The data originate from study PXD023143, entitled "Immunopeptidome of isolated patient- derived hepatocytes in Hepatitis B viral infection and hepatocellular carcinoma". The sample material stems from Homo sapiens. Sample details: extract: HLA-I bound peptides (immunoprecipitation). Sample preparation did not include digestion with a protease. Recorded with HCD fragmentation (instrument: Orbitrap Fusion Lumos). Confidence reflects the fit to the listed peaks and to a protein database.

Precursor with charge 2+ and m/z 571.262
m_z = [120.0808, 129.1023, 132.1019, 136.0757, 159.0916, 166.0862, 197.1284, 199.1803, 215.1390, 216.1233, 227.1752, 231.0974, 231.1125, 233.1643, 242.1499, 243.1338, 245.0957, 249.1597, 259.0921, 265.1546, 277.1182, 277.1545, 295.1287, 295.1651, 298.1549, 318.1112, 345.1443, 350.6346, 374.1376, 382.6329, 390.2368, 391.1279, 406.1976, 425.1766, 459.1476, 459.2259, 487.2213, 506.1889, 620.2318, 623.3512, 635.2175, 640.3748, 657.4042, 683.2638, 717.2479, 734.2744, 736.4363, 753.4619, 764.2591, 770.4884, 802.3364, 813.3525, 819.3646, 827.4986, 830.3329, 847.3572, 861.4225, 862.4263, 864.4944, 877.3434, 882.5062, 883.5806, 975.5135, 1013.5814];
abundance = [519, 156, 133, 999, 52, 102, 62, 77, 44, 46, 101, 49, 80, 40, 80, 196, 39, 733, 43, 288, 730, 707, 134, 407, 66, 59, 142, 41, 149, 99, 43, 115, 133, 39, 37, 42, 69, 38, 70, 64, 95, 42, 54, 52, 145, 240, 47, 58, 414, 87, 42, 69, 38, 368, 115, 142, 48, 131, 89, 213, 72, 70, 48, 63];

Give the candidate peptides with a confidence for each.
- FQDDNNLYL [0.99]

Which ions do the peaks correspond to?
120.08,immonium F
132.10,y1
136.08,immonium Y
277.15,y2-H2O
295.17,y2
374.14,b3-NH3
390.24,y3-H2O
459.15,DDNN internal
506.19,b4
620.23,b5
717.25,b6-NH3
734.27,b6
819.36,a7
830.33,b7-NH3
847.36,b7

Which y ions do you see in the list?
y1 and y2.

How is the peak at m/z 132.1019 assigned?
m/z: 132.1019 | Ion: y1 | Description: the last residue (L), charge 1+

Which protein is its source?
Serine/threonine-protein kinase MRCK alpha (CDC42BPA, Q5VT25), residues 144 to 152.

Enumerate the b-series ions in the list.
b4, b5, b6 and b7.